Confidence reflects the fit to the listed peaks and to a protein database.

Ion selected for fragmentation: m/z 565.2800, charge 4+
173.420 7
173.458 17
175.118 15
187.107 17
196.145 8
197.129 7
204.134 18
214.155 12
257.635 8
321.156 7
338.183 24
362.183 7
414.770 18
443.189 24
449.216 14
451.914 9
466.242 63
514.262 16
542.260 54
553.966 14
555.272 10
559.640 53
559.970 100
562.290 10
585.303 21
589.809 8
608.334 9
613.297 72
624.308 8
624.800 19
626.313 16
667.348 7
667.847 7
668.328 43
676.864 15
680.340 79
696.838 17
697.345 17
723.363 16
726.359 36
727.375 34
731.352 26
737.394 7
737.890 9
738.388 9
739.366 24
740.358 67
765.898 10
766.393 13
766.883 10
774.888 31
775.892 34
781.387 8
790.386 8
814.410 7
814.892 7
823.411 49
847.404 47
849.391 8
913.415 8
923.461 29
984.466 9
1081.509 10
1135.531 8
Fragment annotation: no ion series assigned
Peptide call: no reliable match
Precursor neutral mass: 2257.091 Da

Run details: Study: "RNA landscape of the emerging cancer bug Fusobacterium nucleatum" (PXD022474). Biological source: Fusobacterium nucleatum subsp. nucleatum ATCC 23726. Sample conditions: strain: ATCC 23726. Protease for the digest: trypsin. Setup: Orbitrap Fusion, HCD.